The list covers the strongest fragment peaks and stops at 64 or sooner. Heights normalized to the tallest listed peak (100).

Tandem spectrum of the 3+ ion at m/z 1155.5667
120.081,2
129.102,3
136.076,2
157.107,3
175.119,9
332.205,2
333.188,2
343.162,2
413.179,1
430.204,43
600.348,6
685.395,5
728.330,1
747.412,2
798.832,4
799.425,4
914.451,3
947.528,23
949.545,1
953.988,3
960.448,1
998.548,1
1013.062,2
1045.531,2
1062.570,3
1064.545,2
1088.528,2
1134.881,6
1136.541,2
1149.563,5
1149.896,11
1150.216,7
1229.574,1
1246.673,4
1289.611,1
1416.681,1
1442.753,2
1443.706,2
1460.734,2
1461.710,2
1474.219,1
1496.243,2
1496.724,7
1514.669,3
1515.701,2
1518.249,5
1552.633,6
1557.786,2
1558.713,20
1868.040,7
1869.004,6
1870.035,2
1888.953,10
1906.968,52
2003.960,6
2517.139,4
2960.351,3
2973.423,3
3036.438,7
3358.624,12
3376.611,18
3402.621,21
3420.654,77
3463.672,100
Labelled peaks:
175.119 → y1
600.348 → y6
747.412 → y7
947.528 → y9
1062.570 → y10
1246.673 → y12
1869.004 → y18
1088.528 → y21^2
1518.249 → y31^2
430.204 → b4
1289.611 → b14
1443.706 → b16
798.832 → b17^2
157.107 → y1-H2O
1045.531 → y10-NH3
1442.753 → y14-NH3
2003.960 → y19-H2O
1136.541 → y22-H2O^2
413.179 → b4-NH3
1149.563 → prec-H2O^3
1149.896 → prec-NH3^3
120.081 → Imm-F
First choice: RSADGGVSATTTANPGDPLQANVAIDSLFPAASVR with a calcium ion in place of two protons (+37.947 Da) (unlocalised)
Match confidence: 0.40
Other candidates: something else 0.60

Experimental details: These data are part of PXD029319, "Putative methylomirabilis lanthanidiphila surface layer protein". Organism(s): Candidatus Methylomirabilis lanthanidiphila. Conditions of this sample: material: enriched S-layer patches from bioreactor enrichment culture; medium: nitrite mineral medium with methane; extract: S-layer enrichment (SDS boiling, ultracentrifugation). Digestion: trypsin. Acquired on Q Exactive.